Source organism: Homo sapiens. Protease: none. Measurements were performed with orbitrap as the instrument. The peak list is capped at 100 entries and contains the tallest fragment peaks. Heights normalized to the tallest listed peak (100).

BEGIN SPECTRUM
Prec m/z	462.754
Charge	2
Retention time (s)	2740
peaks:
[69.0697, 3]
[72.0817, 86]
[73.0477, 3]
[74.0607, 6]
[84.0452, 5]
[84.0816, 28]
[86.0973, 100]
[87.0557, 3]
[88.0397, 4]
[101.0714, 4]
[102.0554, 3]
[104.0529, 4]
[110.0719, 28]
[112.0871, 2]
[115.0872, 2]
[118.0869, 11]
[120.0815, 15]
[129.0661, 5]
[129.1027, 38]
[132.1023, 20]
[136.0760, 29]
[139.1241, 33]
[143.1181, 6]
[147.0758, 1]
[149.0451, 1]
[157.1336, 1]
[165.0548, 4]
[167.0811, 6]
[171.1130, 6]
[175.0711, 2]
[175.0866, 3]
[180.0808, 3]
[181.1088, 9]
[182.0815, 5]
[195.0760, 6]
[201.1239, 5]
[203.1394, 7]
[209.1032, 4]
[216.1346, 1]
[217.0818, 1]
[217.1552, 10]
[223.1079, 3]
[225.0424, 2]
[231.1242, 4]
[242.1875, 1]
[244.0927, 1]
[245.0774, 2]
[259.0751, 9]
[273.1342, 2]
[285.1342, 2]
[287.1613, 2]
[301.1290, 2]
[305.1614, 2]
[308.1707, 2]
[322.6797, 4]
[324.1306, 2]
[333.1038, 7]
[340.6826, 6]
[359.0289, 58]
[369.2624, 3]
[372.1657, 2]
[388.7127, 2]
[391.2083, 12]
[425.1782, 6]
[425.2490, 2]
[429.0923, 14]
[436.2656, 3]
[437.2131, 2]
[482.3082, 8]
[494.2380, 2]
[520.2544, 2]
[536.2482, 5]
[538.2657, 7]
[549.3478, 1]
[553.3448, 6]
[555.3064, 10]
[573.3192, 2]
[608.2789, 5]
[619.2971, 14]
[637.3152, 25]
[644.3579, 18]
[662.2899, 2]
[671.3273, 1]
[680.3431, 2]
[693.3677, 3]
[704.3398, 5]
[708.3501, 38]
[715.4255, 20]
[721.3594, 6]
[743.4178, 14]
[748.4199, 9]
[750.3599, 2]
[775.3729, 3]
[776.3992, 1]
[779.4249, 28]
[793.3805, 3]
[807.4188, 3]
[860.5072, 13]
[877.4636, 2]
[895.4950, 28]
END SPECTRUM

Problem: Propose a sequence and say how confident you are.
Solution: (-17.03)-QM(+15.99)LKHAVV
Estimated confidence: 99%
Close rivals: none

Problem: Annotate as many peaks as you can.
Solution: 72.08: immonium V | 84.05: a1 | 84.08: immonium K-NH3 | 86.10: immonium L/I | 101.07: immonium Q | 104.05: immonium M | 110.07: immonium H | 118.09: y1 | 195.08: b2-CH4SO | 217.16: y2 | 259.08: b2 | 308.17: internal-HAV | 372.17: b3 | 425.25: y4 | 436.27: internal-KHAV | 553.34: y5 | 573.32: b5-CH4SO | 619.30: b5-H2O | 637.32: b5 | 708.35: b6 | 743.42: b7-CH4SO | 779.42: a7 | 807.42: b7

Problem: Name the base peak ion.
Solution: The peak at m/z 86.0973 is immonium L/I: the immonium ion of leucine or isoleucine.

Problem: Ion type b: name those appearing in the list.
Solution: b2, b3, b5, b6 and b7.